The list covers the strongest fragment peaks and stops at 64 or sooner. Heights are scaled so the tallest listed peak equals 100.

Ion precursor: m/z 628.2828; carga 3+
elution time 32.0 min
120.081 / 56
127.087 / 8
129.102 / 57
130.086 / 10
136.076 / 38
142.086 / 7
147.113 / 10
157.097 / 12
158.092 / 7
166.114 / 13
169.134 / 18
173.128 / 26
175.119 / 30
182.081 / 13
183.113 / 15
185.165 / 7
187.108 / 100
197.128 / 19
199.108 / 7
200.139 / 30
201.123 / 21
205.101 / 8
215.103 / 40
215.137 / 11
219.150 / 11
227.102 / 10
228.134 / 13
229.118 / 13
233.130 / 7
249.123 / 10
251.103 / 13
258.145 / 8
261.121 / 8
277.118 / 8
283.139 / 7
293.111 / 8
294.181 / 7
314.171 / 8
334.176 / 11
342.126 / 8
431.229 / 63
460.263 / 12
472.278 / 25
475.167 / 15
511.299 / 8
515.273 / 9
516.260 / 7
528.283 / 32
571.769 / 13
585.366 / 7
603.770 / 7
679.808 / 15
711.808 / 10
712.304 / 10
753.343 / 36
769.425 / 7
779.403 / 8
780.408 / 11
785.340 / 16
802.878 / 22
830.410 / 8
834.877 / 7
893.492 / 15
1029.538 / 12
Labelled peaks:
120.081: immonium F
158.092: y1-NH3
175.119: y1
187.108: a2
215.103: b2
314.171: b3
460.263: y3
571.769: y9-CH4SO^2
603.770: y9^2
679.808: y11-CH4SO^2
711.808: y11^2
712.304: y11^2 13C
753.343: y12-CH4SO^2
785.340: y12^2
802.878: y13-CH4SO^2
834.877: y13^2
Call: DVVFTDEM[+15.9949]AHFDRER
Match confidence: more likely than not, 75%
Neutral mass: 1881.827 Da

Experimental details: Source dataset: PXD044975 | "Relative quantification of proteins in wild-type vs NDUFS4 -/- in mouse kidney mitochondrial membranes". Material from Mus musculus was analysed. The study examines how loss of complex I subunit NDUFS4, in a mouse model of Leigh syndrome, affects complex I structure, assembly and function. This dataset gives label-free relative quantification of proteins in kidney mitochondrial membranes from wild-type and ndufs4 knockout littermates, with repeated injections of one sample per genotype. Recorded for this sample: material: kidney mitochondrial membranes; genotype: wild type; health: healthy; time: age 4-5 weeks. The protein sample was treated with trypsin for digestion. The measurements used Q Exactive HF as the mass spectrometer and HCD for fragmentation.